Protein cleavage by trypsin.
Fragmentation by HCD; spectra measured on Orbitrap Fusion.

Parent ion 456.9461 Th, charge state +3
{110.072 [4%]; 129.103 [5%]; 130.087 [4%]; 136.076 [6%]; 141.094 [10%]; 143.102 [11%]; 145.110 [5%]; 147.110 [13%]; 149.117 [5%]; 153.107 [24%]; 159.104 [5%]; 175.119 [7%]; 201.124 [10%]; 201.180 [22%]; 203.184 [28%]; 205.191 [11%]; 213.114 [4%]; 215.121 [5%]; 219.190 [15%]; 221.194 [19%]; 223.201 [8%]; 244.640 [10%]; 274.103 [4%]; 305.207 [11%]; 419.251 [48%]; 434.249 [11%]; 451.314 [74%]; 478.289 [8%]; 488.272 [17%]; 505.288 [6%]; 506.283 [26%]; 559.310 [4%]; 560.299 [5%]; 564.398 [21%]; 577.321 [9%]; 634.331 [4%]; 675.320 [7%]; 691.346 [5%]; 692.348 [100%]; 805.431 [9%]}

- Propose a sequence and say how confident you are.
  (+304.21)-NSADLLK(+304.21) - 99%

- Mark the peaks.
  internal SAD = 274.103 | b1 = 419.251 | y1 = 451.314 | a2 = 478.289 | b2-H2O = 488.272 | b2 = 506.283 | b3-H2O = 559.310 | b3-NH3 = 560.299 | y2 = 564.398 | b3 = 577.321 | b4-NH3 = 675.320 | b4 = 692.348 | b5 = 805.431